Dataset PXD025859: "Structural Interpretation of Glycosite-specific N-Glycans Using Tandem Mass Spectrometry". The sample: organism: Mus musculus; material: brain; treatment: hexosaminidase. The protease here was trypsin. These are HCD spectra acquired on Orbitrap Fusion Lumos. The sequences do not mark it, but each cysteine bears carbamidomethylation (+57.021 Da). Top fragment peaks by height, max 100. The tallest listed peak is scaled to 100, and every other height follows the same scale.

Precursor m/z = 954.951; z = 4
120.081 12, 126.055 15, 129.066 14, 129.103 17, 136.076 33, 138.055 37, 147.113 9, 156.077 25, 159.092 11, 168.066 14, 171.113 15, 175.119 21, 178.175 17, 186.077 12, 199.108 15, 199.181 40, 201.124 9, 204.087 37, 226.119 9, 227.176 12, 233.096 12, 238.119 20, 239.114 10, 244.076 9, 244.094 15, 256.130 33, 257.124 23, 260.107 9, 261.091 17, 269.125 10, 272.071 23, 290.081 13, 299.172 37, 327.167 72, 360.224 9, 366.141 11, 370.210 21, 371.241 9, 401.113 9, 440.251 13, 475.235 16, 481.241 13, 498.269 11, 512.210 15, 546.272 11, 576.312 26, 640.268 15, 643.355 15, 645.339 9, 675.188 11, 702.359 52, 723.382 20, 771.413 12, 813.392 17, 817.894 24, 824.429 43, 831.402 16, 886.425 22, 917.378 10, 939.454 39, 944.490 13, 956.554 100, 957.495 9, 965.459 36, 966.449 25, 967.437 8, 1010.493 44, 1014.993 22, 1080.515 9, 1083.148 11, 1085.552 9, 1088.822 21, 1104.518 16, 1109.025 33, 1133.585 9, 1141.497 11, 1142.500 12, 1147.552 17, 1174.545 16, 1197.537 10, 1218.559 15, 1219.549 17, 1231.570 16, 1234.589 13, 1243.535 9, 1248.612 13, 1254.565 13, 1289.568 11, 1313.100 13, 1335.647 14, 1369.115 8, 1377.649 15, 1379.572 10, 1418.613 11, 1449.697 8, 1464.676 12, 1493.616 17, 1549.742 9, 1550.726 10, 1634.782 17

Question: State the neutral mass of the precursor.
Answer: That works out to 3815.775 Da: (m/z − 1.00728) × 4.

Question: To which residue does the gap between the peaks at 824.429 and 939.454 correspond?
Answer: Gap of 115.025 observed, consistent with residue mass 115.027 for aspartate (D).

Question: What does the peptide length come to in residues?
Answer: Length: 37 residues.

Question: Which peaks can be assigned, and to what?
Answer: 120.081: F immonium, 136.076: Y immonium, 175.119: y1, 199.181: a2, 226.119: GAP internal, 227.176: b2, 238.119: PTG-H2O internal, 256.130: PTG internal, 269.125: PGN internal, 327.167: PTGA internal, 481.241: PTGAPG internal, 512.210: PGNNE internal, 576.312: y6, 640.268: PGNNEQ internal, 723.382: y7, 817.894: y16++, 824.429: y8, 886.425: y17++, 939.454: y9, 965.459: y19++, 1010.493: y10, 1014.993: y20++, 1080.515: y21++, 1088.822: y31+++, 1109.025: y22++, 1147.552: y11, 1174.545: y23++, 1197.537: y35+++, 1231.570: y24++, 1234.589: y12, 1313.100: y25++, 1464.676: y14, 1634.782: y16

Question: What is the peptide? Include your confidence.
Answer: LIPTGAPGNNEQYNMGMVGTHGLETSHADTFGGSISR
Probability correct: 99%
Lower-ranked matches: n/a

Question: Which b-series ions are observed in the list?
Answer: b2.